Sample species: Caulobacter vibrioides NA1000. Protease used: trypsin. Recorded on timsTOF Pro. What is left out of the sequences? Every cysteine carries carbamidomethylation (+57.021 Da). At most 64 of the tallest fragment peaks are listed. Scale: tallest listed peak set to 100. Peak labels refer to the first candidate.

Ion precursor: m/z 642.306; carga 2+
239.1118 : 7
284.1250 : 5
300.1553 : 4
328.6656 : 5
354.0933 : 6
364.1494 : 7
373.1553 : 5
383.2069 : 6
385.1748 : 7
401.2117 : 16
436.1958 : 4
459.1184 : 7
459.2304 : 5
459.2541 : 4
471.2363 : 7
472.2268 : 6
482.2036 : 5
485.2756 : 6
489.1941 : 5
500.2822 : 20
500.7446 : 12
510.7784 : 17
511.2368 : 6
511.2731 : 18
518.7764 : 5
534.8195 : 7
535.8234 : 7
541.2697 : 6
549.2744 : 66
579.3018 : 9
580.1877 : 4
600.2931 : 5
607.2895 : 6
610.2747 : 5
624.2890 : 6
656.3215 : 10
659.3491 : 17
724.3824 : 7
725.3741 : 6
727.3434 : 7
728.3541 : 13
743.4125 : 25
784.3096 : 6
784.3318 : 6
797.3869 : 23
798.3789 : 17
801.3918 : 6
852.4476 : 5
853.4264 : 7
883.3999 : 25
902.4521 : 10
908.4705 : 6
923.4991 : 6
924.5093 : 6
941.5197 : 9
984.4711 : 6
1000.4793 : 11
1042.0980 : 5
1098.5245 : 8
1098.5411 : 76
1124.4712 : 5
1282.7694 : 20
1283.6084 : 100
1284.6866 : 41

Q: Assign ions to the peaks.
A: 284.1250 b3, 364.1494 internal FES, 383.2069 y3-H2O, 401.2117 y3, 500.2822 y4, 500.7446 y8++, 549.2744 y9++, 724.3824 y6, 784.3318 b7, 853.4264 y7, 883.3999 b8, 1000.4793 y8, 1283.6084 precursor

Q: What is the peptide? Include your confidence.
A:
#1 ADPFESHVPER (99%)

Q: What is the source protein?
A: Protein ImuB (imuB, B8H428), residues 326 to 336.

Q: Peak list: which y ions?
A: y3, y4, y6, y7, y8 and y9.

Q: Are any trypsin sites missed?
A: No missed cleavages.

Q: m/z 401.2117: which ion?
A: m/z 401.2117 is identified as y3, representing the last 3 residues (PER), charge 1+.